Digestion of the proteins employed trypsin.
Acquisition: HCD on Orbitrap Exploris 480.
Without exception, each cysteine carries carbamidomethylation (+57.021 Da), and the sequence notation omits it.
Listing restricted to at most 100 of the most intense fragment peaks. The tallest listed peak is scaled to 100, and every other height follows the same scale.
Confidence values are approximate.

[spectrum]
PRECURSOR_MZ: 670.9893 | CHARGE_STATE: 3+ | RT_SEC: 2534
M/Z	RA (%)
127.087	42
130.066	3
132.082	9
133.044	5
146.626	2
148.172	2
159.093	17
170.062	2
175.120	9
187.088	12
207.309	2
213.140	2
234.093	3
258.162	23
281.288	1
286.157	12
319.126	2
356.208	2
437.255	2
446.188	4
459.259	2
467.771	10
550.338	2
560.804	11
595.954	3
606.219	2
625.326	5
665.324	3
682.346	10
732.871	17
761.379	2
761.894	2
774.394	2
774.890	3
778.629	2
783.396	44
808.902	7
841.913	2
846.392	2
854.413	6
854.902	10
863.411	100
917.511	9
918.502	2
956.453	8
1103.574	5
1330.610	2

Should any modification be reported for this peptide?
Modifications to report: none.

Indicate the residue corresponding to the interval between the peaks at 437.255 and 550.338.
Taking the difference yields 113.083, in agreement with leucine or isoleucine (L/I), residue mass 113.084.

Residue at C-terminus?
It is arginine (R).

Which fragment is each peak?
133.044 = imm. C(cam) | 159.093 = imm. W | 175.120 = y1+ | 258.162 = a2+ | 286.157 = b2+ | 437.255 = y3+ | 446.188 = b3+ | 459.259 = y7-NH3++ | 467.771 = y7++ | 550.338 = y4+ | 560.804 = y9++ | 625.326 = y10++ | 665.324 = precursor-NH3+++ | 682.346 = y11++ | 732.871 = y12++ | 774.394 = y13-H2O++ | 774.890 = y13-NH3++ | 783.396 = y13++ | 854.413 = y14-H2O++ | 854.902 = y14-NH3++ | 863.411 = y14++ | 917.511 = y7-NH3+ | 956.453 = y15++ | 1103.574 = y9-NH3+

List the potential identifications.
VWCTTNEGEPMRIVYR (0.99)

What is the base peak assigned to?
The ion at m/z 863.411 is y14++, corresponding to the last 14 residues (CTTNEGEPMRIVYR), charge 2+.

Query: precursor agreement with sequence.
Theoretical m/z 670.9890; mass error +0.5 ppm.